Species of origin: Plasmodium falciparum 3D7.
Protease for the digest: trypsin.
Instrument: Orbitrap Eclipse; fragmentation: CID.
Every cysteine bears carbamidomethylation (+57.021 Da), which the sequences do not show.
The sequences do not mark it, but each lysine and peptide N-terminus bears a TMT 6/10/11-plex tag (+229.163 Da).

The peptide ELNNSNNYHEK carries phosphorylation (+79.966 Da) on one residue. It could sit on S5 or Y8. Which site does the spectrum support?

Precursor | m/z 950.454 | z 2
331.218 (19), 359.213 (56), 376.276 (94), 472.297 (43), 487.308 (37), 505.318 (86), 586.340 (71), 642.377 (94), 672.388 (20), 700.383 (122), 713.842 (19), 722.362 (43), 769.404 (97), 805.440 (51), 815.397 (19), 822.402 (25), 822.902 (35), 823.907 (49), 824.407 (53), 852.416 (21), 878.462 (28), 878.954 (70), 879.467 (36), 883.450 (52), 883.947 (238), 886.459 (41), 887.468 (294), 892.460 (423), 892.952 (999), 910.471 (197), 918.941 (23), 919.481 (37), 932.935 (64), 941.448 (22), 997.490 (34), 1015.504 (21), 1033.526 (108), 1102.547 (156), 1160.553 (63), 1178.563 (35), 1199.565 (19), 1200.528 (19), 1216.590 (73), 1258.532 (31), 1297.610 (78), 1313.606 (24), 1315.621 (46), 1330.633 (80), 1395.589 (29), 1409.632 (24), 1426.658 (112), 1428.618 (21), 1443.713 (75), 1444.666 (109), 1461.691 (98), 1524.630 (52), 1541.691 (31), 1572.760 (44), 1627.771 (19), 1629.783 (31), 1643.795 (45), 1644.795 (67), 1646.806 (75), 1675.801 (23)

The site is S5, that is, ELNNS[Phospho]NNYHEK. Supporting ion data: y(4) at 805.440, y(5) at 919.481 and y(6) at 1033.526. Fit: S5, not Y8.

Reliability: 0.99
Interpreted peaks:
376.276  y(1)
505.318  y(2)
642.377  y(3)
805.440  y(4)
919.481  y(5)
1033.526  y(6)
1200.528  y(7)
1428.618  y(9)
1541.691  y(10)
359.213  b(1)
472.297  b(2)
586.340  b(3)
700.383  b(4)
1258.532  b(8)
1395.589  b(9)
1524.630  b(10)
487.308  y(2)-H2O
1102.547  y(7)-H3PO4
1216.590  y(8)-H3PO4
1330.633  y(9)-H3PO4
1443.713  y(10)-H3PO4
722.362  y(10)-H3PO4++
769.404  b(5)-H3PO4
883.450  b(6)-H3PO4
997.490  b(7)-H3PO4
1160.553  b(8)-H3PO4
1297.610  b(9)-H3PO4
1426.658  b(10)-H3PO4
331.218  a(1)
672.388  a(4)
941.448  p-H2O++